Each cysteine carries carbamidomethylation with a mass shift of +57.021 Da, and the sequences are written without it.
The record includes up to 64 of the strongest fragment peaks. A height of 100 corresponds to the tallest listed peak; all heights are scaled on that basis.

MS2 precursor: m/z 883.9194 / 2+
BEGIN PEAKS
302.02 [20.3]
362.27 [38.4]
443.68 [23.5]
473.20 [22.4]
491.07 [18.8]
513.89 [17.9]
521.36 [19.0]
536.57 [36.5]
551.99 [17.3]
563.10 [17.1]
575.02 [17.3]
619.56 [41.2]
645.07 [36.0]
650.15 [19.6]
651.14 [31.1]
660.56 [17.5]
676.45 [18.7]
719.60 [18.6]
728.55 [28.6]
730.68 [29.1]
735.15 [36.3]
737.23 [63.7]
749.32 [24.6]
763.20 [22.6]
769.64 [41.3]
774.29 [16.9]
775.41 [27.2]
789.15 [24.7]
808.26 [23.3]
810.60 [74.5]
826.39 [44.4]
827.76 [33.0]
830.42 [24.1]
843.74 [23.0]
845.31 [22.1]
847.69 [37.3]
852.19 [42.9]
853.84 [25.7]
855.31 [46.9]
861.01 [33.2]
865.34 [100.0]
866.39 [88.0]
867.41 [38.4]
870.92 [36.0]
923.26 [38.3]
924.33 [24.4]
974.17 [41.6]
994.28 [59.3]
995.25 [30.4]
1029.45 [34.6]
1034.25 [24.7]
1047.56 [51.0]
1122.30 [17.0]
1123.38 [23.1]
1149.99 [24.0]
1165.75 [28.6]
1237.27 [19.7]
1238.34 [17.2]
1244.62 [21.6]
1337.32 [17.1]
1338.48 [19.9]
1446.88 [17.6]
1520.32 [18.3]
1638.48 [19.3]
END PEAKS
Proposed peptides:
  DLADDDKASVSSSEVTK	99%
Mods: none; Theoretical neutral mass: 1765.8218 Da; Explained intensity: 24%; Protein match: Uncharacterized protein (KP509_16G006300, A0A8T2SYF5); Position in protein: 246-262; Neutral mass: 1765.824 Da
Peak identities:
y5 563.10
y12^2 619.56
b6 645.07
y6 650.15
y7 737.23
y15^2 769.64
y16^2 826.39
y9 923.26
y9 M+1 924.33
y10 994.28
y10 M+1 995.25
y11 1122.30
y12 1237.27
y12 M+1 1238.34

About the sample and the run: Sample origin: Ceratopteris richardii. Conditions of this sample: run type: fraction series; material: frond extract; extract: native extract, size exclusion chromatography. Protease: trypsin. The measurements were made on Orbitrap Fusion. Fragments were measured at unit resolution, so match them within 0.5 m/z.